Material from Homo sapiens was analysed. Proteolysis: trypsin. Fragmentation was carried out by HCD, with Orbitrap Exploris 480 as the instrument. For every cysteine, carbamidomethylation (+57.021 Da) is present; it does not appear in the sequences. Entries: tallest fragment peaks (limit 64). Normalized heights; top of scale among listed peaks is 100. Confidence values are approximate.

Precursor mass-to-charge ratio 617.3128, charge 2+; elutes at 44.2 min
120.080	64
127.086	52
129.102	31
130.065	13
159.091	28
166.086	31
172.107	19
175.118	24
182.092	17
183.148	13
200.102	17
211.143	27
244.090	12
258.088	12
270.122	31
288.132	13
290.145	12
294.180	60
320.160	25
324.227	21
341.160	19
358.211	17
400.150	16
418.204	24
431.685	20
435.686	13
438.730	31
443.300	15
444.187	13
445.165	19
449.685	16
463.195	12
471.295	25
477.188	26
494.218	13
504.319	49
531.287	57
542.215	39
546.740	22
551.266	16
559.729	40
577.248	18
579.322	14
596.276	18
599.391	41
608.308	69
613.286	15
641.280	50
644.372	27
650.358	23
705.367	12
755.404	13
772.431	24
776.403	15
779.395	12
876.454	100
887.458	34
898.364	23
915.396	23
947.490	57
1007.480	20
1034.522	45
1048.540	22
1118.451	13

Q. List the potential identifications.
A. QAFDQILQDR
Assignment confidence: secure, 99%

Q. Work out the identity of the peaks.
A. Imm-F (120.08); a2+ (172.11); y1+ (175.12); b2-H2O+ (182.09); b2+ (200.10); y2+ (290.15); y3+ (418.20); b4-H2O+ (444.19); y4+ (531.29); parent-H2O++ (608.31); y5+ (644.37); y6-NH3+ (755.40); y6+ (772.43); y7+ (887.46); y8+ (1034.52)

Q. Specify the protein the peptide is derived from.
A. Integrin alpha-2 (ITGA2, P17301), residues 422 to 431.

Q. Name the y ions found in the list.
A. y1, y2, y3, y4, y5, y6, y7 and y8.

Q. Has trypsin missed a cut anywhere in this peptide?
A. Missed sites: 0.

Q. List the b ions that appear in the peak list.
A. b2.